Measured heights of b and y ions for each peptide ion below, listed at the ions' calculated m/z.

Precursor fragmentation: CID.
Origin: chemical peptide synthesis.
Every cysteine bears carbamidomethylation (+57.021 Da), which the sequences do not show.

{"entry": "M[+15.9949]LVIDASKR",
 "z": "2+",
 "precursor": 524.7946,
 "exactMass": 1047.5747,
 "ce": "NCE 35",
 "moz": [175.119, 261.127, 303.214, 345.201, 360.195, 390.246, 394.735, 451.277, 461.283, 473.279, 576.310, 588.306, 659.343, 689.394, 788.462, 901.547],
 "intensity": [30, 340, 10, 10, 569, 50, 120, 20, 230, 60, 330, 60, 10, 999, 549, 30],
 "ion": ["y1", "b2", "y2", "y6++", "b3", "y3", "y7++", "y8++", "y4", "b4", "y5", "b5", "b6", "y6", "y7", "y8"]}

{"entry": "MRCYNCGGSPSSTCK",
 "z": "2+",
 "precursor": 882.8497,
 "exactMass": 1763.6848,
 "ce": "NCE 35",
 "moz": [288.149, 307.143, 408.191, 448.180, 495.223, 520.710, 582.255, 592.226, 611.243, 635.742, 679.308, 725.286, 729.782, 739.279, 766.340, 809.797, 817.329, 823.361, 885.316, 942.338, 999.359, 1040.414, 1086.391, 1154.457, 1183.444, 1270.476, 1317.520, 1357.508, 1458.556, 1477.550, 1618.587],
 "intensity": [40, 140, 100, 20, 120, 20, 60, 20, 80, 10, 839, 240, 40, 20, 170, 30, 30, 110, 10, 140, 180, 170, 999, 90, 30, 260, 40, 180, 160, 70, 70],
 "ion": ["b2", "y2", "y3", "b3", "y4", "y10++", "y5", "b10++", "b4", "b11++", "y6", "b5", "b13++", "y13++", "y7", "b14++", "y14++", "y8", "b6", "b7", "b8", "y10", "b9", "y11", "b10", "b11", "y12", "b12", "b13", "y13", "b14"]}

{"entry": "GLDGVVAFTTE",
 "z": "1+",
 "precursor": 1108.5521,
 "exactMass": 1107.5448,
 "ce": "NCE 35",
 "moz": [442.230, 497.224, 541.298, 568.261, 612.335, 667.330, 759.404, 766.398, 823.420, 860.451, 938.447, 961.499, 1051.531],
 "intensity": [90, 64, 166, 141, 448, 218, 999, 26, 77, 948, 90, 833, 51],
 "ion": ["b5", "y4", "b6", "y5", "b7", "y6", "b8", "y7", "y8", "b9", "y9", "b10", "y10"]}

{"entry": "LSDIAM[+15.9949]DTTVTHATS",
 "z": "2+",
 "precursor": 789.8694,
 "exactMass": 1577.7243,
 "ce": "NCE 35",
 "moz": [316.150, 358.682, 409.206, 415.194, 429.234, 500.271, 516.241, 540.237, 575.756, 615.310, 632.298, 647.307, 651.306, 686.824, 689.811, 716.357, 733.327, 737.348, 762.334, 817.405, 863.382, 932.432, 964.429, 1063.498, 1079.467, 1150.505, 1164.545, 1263.589, 1301.604, 1372.641, 1378.615],
 "intensity": [160, 10, 20, 80, 110, 130, 310, 20, 50, 220, 40, 120, 110, 270, 80, 230, 500, 999, 220, 170, 100, 320, 100, 150, 420, 659, 40, 80, 50, 50, 50],
 "ion": ["b3", "y7++", "y8++", "y4", "b4", "b5", "y5", "y10++", "y11++", "y6", "y12++", "b6", "b12++", "b13++", "y13++", "y7", "y14++", "b14++", "b7", "y8", "b8", "y9", "b9", "b10", "y10", "y11", "b11", "y12", "b12", "b13", "y13"]}

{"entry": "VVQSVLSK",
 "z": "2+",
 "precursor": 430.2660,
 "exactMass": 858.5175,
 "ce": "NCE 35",
 "moz": [147.113, 199.144, 234.145, 327.203, 331.198, 347.229, 380.732, 414.235, 446.297, 513.303, 533.329, 626.387, 661.388, 713.419, 760.456],
 "intensity": [20, 310, 50, 100, 110, 40, 50, 20, 20, 20, 210, 30, 999, 10, 40],
 "ion": ["y1", "b2", "y2", "b3", "y6++", "y3", "y7++", "b4", "y4", "b5", "y5", "b6", "y6", "b7", "y7"]}

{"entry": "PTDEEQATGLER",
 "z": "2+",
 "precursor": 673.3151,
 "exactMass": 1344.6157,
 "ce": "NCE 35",
 "moz": [199.108, 304.162, 314.135, 417.246, 443.177, 452.230, 474.267, 516.751, 572.220, 574.265, 575.315, 624.789, 646.352, 700.278, 771.316, 774.410, 872.363, 903.453, 929.385, 1032.496, 1042.469, 1147.523, 1171.511, 1248.570],
 "intensity": [55, 240, 314, 74, 389, 37, 537, 37, 314, 55, 721, 259, 796, 166, 185, 851, 111, 925, 37, 389, 130, 999, 74, 314],
 "ion": ["b2", "y2", "b3", "y3", "b4", "y8++", "y4", "y9++", "b5", "y10++", "y5", "y11++", "y6", "b6", "b7", "y7", "b8", "y8", "b9", "y9", "b10", "y10", "b11", "y11"]}

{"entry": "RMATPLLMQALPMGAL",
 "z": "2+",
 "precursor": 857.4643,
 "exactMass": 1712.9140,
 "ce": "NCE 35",
 "moz": [460.234, 488.254, 557.286, 601.338, 613.841, 662.367, 670.370, 672.375, 727.888, 756.398, 783.455, 791.917, 800.433, 914.495, 931.474, 1042.554, 1044.558, 1113.591, 1226.675, 1254.695, 1355.743],
 "intensity": [50, 569, 30, 100, 60, 30, 60, 40, 70, 100, 180, 390, 170, 110, 50, 80, 30, 100, 999, 70, 20],
 "ion": ["b4", "y5", "b5", "y6", "b11++", "b12++", "b6", "y7", "b13++", "b14++", "b7", "b15++", "y8", "b8", "y9", "b9", "y10", "b10", "b11", "y12", "y13"]}

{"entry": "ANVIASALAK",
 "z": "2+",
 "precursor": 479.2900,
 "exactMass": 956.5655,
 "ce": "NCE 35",
 "moz": [147.113, 186.087, 218.150, 285.156, 331.234, 386.750, 398.240, 402.271, 443.771, 469.277, 489.303, 556.309, 560.340, 627.346, 673.424, 740.430, 772.493, 811.467],
 "intensity": [30, 320, 40, 410, 70, 40, 290, 130, 40, 679, 529, 80, 789, 50, 999, 50, 380, 90],
 "ion": ["y1", "b2", "y2", "b3", "y3", "y8++", "b4", "y4", "y9++", "b5", "y5", "b6", "y6", "b7", "y7", "b8", "y8", "b9"]}

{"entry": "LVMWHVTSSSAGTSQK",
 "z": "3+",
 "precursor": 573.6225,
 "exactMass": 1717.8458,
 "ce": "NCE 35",
 "moz": [213.160, 296.158, 339.674, 362.203, 383.707, 426.707, 434.231, 463.251, 477.747, 520.273, 521.263, 526.765, 564.779, 591.310, 595.294, 600.298, 628.808, 678.342, 679.332, 688.334, 753.854, 765.374, 766.407, 786.877, 803.388, 852.406, 867.455, 953.453, 954.487],
 "intensity": [90, 10, 10, 20, 10, 20, 30, 20, 20, 160, 60, 10, 160, 120, 30, 100, 10, 40, 40, 100, 999, 30, 20, 20, 90, 30, 20, 10, 10],
 "ion": ["b2", "y6++", "y7++", "y3", "b6++", "y9++", "b7++", "y4", "b8++", "y5", "b9++", "y11++", "b10++", "y6", "y12++", "b11++", "b12++", "y7", "b13++", "y13++", "y14++", "y8", "b6", "b15++", "y15++", "y9", "b7", "y10", "b8"]}

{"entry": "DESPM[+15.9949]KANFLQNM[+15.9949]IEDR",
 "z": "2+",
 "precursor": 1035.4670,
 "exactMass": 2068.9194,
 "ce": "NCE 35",
 "moz": [518.724, 532.273, 679.308, 775.329, 793.351, 821.390, 869.916, 889.372, 913.432, 921.409, 977.953, 1181.562, 1295.605, 1366.642, 1780.788, 1895.815],
 "intensity": [118, 118, 118, 118, 235, 118, 470, 176, 999, 118, 823, 118, 294, 294, 59, 176],
 "ion": ["b9++", "y4", "y5", "b7", "y6", "y13++", "y14++", "b8", "y15++", "y7", "y16++", "y9", "y10", "y11", "b15", "b16"]}

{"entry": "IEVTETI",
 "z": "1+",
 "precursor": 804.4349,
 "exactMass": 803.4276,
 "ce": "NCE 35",
 "moz": [233.150, 243.134, 342.202, 362.192, 443.250, 463.240, 562.308, 572.293, 673.340, 691.351],
 "intensity": [20, 40, 90, 50, 120, 130, 200, 769, 999, 80],
 "ion": ["y2", "b2", "b3", "y3", "b4", "y4", "y5", "b5", "b6", "y6"]}